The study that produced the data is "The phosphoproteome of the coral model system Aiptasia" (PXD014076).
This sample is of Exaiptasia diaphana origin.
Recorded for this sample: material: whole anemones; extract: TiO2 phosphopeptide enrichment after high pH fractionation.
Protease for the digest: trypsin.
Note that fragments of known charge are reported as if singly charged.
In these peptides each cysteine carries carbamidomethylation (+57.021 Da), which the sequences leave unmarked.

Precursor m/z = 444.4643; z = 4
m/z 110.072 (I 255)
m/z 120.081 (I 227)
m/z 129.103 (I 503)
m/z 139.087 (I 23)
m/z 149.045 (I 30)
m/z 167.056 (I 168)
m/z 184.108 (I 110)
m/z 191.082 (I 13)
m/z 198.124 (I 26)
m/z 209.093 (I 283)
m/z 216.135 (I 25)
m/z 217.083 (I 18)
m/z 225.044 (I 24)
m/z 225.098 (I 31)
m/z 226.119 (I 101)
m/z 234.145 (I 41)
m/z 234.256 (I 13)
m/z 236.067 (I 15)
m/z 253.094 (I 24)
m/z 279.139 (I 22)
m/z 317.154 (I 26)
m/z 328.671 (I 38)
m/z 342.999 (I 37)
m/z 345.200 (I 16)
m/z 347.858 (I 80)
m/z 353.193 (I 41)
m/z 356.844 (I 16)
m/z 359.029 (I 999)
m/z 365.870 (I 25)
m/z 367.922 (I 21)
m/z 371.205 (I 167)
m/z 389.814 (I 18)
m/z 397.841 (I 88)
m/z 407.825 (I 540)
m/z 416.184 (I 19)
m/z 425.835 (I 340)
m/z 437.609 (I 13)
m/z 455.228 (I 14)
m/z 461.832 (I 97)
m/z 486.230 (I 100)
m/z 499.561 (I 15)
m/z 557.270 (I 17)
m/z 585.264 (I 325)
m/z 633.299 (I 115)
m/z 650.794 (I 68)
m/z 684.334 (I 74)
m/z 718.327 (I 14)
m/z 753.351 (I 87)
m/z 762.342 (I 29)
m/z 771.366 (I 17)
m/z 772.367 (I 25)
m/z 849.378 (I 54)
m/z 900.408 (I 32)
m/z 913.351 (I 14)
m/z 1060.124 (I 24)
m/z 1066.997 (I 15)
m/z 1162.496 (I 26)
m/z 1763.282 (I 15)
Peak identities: y2 +SK = 234.145, y3 +H = 371.205, y4 +D = 486.230, y5 +F = 633.299, y5^2+ = 317.154, y6 +E = 762.342, y7 +S = 849.378, y12^2+ = 718.327, b4 = 455.228, y1-H2O = 129.103, y2-H2O = 216.135, y3-H2O = 353.193, y7-H2O^2+ = 416.184, b2-NH3 = 226.119, internal PDRSE = 585.264, internal PDRSEV = 684.334, Imm-H = 110.072, Imm-F = 120.081
Proposed peptides:
1) NKPDRSEVSEFDHSK, 99%
Mods: none
Calculated mass: 1773.8282 Da
Precursor mass error: -0.1 ppm
Matched intensity: 38%
Backbone bonds with an ion: 8 of 14
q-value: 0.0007
Measured neutral mass: 1773.828 Da
Order taken from the database: N1-P3, R5-V8, S14-K15